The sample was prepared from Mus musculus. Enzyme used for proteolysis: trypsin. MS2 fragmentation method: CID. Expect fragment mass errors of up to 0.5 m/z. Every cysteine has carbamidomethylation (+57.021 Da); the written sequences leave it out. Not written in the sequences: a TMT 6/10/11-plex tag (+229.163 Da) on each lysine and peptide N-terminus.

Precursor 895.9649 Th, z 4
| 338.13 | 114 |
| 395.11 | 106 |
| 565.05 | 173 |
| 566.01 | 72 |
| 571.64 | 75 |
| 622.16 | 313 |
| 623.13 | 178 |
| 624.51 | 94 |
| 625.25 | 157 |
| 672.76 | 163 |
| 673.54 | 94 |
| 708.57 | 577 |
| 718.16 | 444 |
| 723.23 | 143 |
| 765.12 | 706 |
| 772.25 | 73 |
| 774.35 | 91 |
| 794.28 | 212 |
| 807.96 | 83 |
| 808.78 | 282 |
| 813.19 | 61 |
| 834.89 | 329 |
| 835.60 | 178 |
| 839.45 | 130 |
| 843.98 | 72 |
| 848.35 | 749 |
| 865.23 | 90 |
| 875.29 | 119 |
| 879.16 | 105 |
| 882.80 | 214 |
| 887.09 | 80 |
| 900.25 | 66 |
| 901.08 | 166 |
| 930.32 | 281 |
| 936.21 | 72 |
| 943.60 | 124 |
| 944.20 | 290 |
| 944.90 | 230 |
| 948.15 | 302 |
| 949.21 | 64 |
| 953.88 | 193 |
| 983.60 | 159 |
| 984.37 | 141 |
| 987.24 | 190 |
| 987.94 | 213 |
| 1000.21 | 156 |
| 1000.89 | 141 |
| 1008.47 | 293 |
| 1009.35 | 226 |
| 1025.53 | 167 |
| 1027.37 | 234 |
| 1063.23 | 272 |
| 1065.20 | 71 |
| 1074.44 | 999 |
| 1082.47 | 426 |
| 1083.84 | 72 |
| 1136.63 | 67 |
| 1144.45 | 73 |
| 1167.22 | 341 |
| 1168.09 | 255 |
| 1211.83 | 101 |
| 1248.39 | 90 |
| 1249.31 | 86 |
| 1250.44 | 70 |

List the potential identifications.
1) LGSWAGEGTAGGAALSALSFLWPTGGAAATGGLGYR, 0.99

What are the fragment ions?
338.13 is y2, 395.11 is y3, 565.05 is y5, 622.16 is y6, 723.23 is y7, 794.28 is y8, 865.23 is y9, 936.21 is y10, 1248.39 is y14, 774.35 is y16^2+, 948.15 is y19^2+, 983.60 is y20^2+, 1027.37 is y21^2+, 1083.84 is y22^2+, 1211.83 is y26^2+, 930.32 is b7, 843.98 is b17^2+, 900.25 is b18^2+, 944.20 is b19^2+, 1074.44 is b21^2+, 1167.22 is b22^2+, 1008.47 is b20-H2O^2+, 848.35 is y17^2+ or y9-NH3, 566.01 is y5 13C, 1249.31 is y14 13C

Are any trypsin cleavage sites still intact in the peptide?
Missed sites: 0.

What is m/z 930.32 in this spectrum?
At m/z 930.32: b7, corresponding to the first 7 residues (LGSWAGE), charge 1+.

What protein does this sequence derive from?
Immunity-related GTPase family Q protein (Irgq, Q8VIM9), residues 520 to 555.

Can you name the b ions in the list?
b7, b17, b18, b19, b21 and b22.